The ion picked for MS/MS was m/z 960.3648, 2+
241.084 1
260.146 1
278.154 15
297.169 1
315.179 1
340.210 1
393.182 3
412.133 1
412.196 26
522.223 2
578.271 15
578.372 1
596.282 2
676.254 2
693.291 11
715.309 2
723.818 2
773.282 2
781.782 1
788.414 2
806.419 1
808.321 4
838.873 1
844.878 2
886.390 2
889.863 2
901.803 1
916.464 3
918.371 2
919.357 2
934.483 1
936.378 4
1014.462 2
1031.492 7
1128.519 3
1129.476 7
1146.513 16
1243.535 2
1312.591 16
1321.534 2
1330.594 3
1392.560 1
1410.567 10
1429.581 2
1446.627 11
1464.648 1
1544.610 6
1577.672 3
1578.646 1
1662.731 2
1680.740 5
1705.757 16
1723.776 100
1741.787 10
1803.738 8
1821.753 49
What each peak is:
278.15	y2 +MK
393.18	y3 +D
522.22	y4 +E
693.29	y6 +GN
808.32	y7 +D
936.38	y8 +Q
1146.51	y10 +PI
1410.57	y12 +PS(ph)
260.15	y2-H2O
918.37	y8-H2O
919.36	y8-NH3
1312.59	y12-H3PO4
1392.56	y12-H2O
297.17	b3-H3PO4
412.20	b4-H3PO4
676.25	b6-H3PO4
886.39	b8-H3PO4
1129.48	b10-H3PO4
1429.58	b13-H3PO4
1544.61	b14-H3PO4
Top candidate: AS(ph)RDPS(ph)PIQDGNEDMK
Match probability: 99%
Chemical formula: C70H116N22O35P2S | Error: -1.0 ppm | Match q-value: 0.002 | From protein: Calcium/calmodulin-dependent protein kinase type IV (CAMK4, Q16566) | Residues: 355-370 | Precursor neutral mass: 1918.715 Da | Order not fixed by the main ion series: A1-D4, P5-S6, P7-I8, G11-N12, M15-K16

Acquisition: This sample is of Homo sapiens origin. Enzyme used for proteolysis: trypsin. Spectra from Q Exactive HF-X. Peaks come from MaxQuant's processed lists, in which most multiply charged fragments are given as 1+.